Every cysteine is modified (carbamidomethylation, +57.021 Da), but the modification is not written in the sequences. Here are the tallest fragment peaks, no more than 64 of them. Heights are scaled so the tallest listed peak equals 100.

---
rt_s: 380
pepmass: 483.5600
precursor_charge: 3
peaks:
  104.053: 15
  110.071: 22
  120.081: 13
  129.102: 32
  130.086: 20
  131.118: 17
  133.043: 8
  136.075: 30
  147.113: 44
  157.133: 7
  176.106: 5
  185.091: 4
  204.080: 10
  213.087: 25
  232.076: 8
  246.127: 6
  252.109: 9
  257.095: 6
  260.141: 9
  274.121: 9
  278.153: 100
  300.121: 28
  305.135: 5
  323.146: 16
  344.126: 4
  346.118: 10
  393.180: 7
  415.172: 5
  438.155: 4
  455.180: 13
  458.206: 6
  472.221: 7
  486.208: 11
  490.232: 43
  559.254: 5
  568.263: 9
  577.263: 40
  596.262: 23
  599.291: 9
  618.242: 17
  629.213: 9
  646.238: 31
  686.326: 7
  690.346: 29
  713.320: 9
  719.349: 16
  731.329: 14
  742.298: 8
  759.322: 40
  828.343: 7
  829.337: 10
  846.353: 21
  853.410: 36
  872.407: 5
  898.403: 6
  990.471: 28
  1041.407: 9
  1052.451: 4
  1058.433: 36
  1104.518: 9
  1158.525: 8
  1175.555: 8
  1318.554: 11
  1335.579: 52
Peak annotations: y1 +K 147.113; y2 +M 278.153; y3 +D 393.180; y4 +P 490.232; y5 +S 577.263; y6 +I 690.346; y7 +Y 853.410; y8 +H 990.471; y9 +N 1104.518; y10 +A 1175.555; y11 +C 1335.579; b2 +IC 274.121; b5 +ANH 596.262; b6 +Y 759.322; b7 +I 872.407; y1-H2O 129.102; y1-NH3 130.086; y2-H2O 260.141; y4-H2O 472.221; y5-H2O 559.254; y10-NH3 1158.525; y11-NH3 1318.554; b6-NH3 742.298; a2 246.127; a5 568.263; a6 731.329; int SP 185.091; int CA-CO 204.080; int PD 213.087; int CA 232.076; int NH 252.109; int SPD 300.121; int ANH 323.146; int PDM 344.126; int CAN 346.118; int NHY 415.172; int ANHY 486.208; M immonium 104.053; H immonium 110.071; C(cam) immonium 133.043; Y immonium 136.075
Best hit: ICANHYISPDMK
Assignment confidence: confident, 99%
Also possible: -
Modifications: only the fixed ones
Theoretical neutral mass: 1447.6588 Da
Matched intensity: 75%
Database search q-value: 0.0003
Observed mass: 1447.658 Da

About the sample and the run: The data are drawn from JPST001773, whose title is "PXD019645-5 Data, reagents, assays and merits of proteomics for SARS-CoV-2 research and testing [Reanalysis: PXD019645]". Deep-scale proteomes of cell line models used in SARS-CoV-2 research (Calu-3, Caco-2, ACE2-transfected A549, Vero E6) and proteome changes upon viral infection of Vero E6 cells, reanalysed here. Protease: trypsin. Spectra were acquired on Orbitrap Fusion Lumos.